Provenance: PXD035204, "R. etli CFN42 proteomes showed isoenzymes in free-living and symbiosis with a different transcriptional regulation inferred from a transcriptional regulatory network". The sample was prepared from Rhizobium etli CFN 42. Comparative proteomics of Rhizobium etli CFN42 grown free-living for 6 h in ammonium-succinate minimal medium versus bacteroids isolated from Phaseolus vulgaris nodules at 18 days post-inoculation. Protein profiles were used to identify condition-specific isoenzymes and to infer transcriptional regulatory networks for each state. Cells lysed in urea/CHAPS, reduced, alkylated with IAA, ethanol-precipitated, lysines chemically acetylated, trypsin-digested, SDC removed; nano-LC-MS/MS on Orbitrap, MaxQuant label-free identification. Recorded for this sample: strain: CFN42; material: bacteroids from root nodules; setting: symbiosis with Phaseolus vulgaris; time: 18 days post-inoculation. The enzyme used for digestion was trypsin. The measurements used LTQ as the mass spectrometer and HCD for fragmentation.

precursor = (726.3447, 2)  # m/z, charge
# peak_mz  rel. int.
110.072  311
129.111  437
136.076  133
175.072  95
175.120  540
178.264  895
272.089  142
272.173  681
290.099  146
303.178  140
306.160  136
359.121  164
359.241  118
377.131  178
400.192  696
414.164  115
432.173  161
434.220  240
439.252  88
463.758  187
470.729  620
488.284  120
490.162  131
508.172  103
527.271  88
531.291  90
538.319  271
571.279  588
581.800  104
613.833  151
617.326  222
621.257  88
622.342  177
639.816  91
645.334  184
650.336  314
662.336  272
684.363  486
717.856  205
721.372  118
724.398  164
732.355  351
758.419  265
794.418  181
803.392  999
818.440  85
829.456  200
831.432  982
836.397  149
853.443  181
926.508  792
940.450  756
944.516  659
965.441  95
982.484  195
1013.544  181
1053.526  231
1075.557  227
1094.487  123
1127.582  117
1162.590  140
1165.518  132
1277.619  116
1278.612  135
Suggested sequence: SSDSMLFLHQMR
P(correct): 0.99
Runners-up: none
PTMs: none
Calculated monoisotopic mass: 1450.6697 Da
Error: +3.5 ppm
Explained intensity: 33%
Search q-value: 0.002
Protein match: Hypothetical conserved protein (RHE_CH01493, Q2KA40)
Location: 120-131
Observed mass: 1450.675 Da
Specificity: one end was not made by the enzyme
Residues whose order the peaks leave open: none
Ion assignments: 175.12 [y1] | 306.16 [y2] | 434.22 [y3] | 571.28 [y4] | 684.36 [y5] | 831.43 [y6] | 944.52 [y7] | 1075.56 [y8] | 1162.59 [y9] | 581.80 [y9²⁺] | 1277.62 [y10] | 175.07 [b2] | 290.10 [b3] | 377.13 [b4] | 508.17 [b5] | 621.26 [b6] | 272.09 [b3-H2O] | 359.12 [b4-H2O] | 490.16 [b5-H2O] | 110.07 [imm(H)] | 1278.61 [y10 13C]